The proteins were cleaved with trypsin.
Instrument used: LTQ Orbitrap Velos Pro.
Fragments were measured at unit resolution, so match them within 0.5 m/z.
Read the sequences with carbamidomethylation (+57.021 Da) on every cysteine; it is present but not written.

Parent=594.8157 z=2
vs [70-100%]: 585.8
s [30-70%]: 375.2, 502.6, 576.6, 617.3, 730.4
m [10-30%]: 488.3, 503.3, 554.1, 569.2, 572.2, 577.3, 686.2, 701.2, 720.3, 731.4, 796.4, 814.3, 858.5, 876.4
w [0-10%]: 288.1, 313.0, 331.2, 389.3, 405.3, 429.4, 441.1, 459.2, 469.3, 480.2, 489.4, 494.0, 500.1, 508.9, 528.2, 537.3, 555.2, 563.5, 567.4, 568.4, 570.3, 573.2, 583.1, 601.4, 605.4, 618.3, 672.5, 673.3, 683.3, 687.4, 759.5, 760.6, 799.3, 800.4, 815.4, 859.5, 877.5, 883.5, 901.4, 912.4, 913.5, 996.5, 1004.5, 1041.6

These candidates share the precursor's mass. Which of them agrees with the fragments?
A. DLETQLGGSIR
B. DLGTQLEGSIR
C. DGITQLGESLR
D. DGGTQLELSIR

Option: D; peptide: DGGTQLELSIR. How many b and y ions does each candidate match? 8 for A, 5 for B, 6 for C and 16 for D.

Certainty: 99%
Ion assignments:
288.1 y2+
375.2 y3+
488.3 y4+
617.3 y5+
730.4 y6+
858.5 y7+
480.2 y8++
508.9 y9++
537.3 y10++
331.2 b4+
459.2 b5+
572.2 b6+
701.2 b7+
814.3 b8+
901.4 b9+
313.0 b4-H2O+
441.1 b5-H2O+
554.1 b6-H2O+
683.3 b7-H2O+
796.4 b8-H2O+
883.5 b9-H2O+
996.5 b10-H2O+
585.8 precursor-H2O++
489.4 y4+ isotope
573.2 b6+ isotope
618.3 y5+ isotope
731.4 y6+ isotope
815.4 b8+ isotope
859.5 y7+ isotope